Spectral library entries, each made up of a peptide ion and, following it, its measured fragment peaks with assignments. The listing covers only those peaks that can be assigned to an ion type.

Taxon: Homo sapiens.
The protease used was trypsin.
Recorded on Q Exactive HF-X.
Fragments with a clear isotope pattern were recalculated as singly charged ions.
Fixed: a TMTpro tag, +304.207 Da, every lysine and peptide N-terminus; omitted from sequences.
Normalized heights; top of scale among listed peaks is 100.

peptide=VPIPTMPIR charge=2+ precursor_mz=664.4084
mz 175.119 intensity 27 assignment y1, mz 305.214 intensity 30 assignment tag ion, mz 312.137 intensity 7 assignment internal PTM-H2O, mz 330.148 intensity 6 assignment internal PTM, mz 368.229 intensity 34 assignment y3-NH3, mz 376.288 intensity 44 assignment a1, mz 385.256 intensity 13 assignment y3, mz 404.283 intensity 67 assignment b1
mz 499.270 intensity 6 assignment y4-NH3, mz 516.297 intensity 6 assignment y4, mz 540.285 intensity 8 assignment internal PIPTM, mz 614.420 intensity 21 assignment b3, mz 697.370 intensity 18 assignment y6-NH3, mz 714.397 intensity 22 assignment y6, mz 812.521 intensity 5 assignment b5, mz 907.507 intensity 7 assignment y8-NH3
mz 924.534 intensity 100 assignment y8, mz 1327.805 intensity 34 assignment parent
Match probability: 0.99